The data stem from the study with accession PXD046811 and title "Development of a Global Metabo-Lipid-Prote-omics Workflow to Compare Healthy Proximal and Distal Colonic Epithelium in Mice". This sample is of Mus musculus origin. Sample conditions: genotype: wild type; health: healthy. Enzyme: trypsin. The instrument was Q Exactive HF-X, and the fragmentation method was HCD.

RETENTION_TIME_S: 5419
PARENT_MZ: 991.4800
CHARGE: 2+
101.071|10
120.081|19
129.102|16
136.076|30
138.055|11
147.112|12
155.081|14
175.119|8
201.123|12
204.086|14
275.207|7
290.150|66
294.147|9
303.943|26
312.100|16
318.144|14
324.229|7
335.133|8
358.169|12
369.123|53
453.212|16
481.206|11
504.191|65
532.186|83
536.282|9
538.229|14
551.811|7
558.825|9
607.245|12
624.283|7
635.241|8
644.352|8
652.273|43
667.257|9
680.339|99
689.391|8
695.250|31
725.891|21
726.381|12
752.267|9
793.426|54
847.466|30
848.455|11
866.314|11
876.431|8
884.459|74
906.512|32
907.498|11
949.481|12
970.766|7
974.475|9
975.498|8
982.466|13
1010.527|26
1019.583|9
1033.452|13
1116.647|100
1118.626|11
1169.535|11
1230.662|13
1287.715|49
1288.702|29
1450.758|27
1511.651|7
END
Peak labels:
  147.112 y1
  275.207 y2
  536.282 y4
  680.339 y6
  793.426 y7
  906.512 y8
  1019.583 y9
  1116.647 y10
  558.825 y10^2+
  1287.715 y12
  644.352 y12^2+
  1450.758 y13
  725.891 y13^2+
  884.459 y16^2+
  312.100 b3
  369.123 b4
  532.186 b5
  695.250 b6
  752.267 b7
  866.314 b8
  129.102 y1-H2O
  504.191 a5
  667.257 a6
  982.466 prec-H2O^2+
  155.081 internal PG
  318.144 internal PGY
  324.229 internal PLL
  335.133 internal YGN
  481.206 internal PGYY
  538.229 internal PGYYG
  652.273 internal PGYYGN
  136.076 imm Y
Suggested sequence: C[Pyro-carbamidomethyl]APGYYGNPLLIGSTC[Carbamidomethyl]KK (0.75)
Observed mass: 1980.945 Da